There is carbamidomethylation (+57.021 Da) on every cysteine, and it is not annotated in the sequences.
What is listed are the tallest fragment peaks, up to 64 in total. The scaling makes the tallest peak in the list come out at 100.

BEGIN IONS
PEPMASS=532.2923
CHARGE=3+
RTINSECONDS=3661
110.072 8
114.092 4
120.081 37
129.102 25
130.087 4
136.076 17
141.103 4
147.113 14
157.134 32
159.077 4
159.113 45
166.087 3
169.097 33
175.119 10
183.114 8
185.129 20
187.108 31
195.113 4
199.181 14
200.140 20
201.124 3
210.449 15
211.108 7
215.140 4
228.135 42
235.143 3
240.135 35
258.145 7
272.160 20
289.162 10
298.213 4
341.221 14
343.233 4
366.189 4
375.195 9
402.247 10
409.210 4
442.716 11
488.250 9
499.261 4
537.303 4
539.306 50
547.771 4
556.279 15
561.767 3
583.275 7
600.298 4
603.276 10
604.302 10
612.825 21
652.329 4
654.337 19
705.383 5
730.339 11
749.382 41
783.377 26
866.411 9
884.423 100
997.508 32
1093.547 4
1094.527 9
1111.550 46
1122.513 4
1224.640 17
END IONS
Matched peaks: y_1 +R 175.119; y_2 +N 289.162; y_3 +L 402.247; y_4 +H 539.306; y_5 +D 654.337; y_6 +E 783.377; y_7 +T 884.423; y_7 2+ 442.716; y_8 +I 997.508; y_8 2+ 499.261; y_9 +N 1111.550; y_9 2+ 556.279; y_10 +L 1224.640; y_10 2+ 612.825; b_2 +VS 187.108; b_3 +A 258.145; y_7-H2O 866.411; y_9-H2O 1093.547; y_9-NH3 1094.527; y_9-NH3 2+ 547.771; y_10-NH3 2+ 604.302; b_2-H2O 169.097; b_3-H2O 240.135; a_2 159.113; internal AI-CO 157.134; internal SA 159.077; internal AI 185.129; internal LN-CO 200.140; internal IT 215.140; internal LN 228.135; internal SAI 272.160; internal AIL 298.213; internal ILN 341.221; immonium H 110.072
Candidate peptides:
1. VSAILNITEDHLNR | 99%
Modifications: none | Theoretical neutral mass: 1593.8475 Da | Bond coverage: 12 of 13 | Protein match: UDP-N-acetylmuramoylalanine--D-glutamate ligase (murD, Q182Y7) | Position in protein: 180-193 | Protein's organism: Clostridioides difficile | Precursor neutral mass: 1593.855 Da | Order not shown by the fragments: V1-S2

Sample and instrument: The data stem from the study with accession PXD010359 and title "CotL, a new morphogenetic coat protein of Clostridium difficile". Organism: Clostridioides difficile 630. The sample: strain: 630; material: spores; extract: total spore proteins, urea 8 M. The proteins underwent trypsin digestion. Fragmentation: HCD; instrument: Q Exactive HF.